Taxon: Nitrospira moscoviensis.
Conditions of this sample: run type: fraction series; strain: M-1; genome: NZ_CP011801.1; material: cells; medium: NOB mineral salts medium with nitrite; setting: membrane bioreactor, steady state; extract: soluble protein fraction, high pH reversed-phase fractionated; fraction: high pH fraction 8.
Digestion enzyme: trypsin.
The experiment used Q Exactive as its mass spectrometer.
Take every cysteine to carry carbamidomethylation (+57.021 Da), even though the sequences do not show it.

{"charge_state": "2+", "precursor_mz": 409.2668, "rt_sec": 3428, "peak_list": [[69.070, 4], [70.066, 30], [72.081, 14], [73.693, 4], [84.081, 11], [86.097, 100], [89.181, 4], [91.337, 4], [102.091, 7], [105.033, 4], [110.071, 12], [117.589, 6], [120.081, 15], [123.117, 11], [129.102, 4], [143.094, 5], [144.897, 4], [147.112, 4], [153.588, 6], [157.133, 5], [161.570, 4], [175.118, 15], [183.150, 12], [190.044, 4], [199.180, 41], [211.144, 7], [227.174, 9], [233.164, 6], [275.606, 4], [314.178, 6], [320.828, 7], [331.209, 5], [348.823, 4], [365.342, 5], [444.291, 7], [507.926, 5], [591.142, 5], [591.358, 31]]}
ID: LIFLGVR (confidence 0.98)
Molecular formula: C40H68N10O8
Precursor error: -3.8 ppm
Explained intensity: 57%
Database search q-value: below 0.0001
Protein: Putative Exopolyphosphatase (NITMOv2_4660, A0A0K2GJB3)
Residues: 116-122
Stretches of unproven order: G5-V6
Peak assignments:
72.081  imm V
86.097  imm L/I
120.081  imm F
175.118  y1
199.180  a2
227.174  b2
314.178  y3-NH3
331.209  y3
444.291  y4
591.358  y5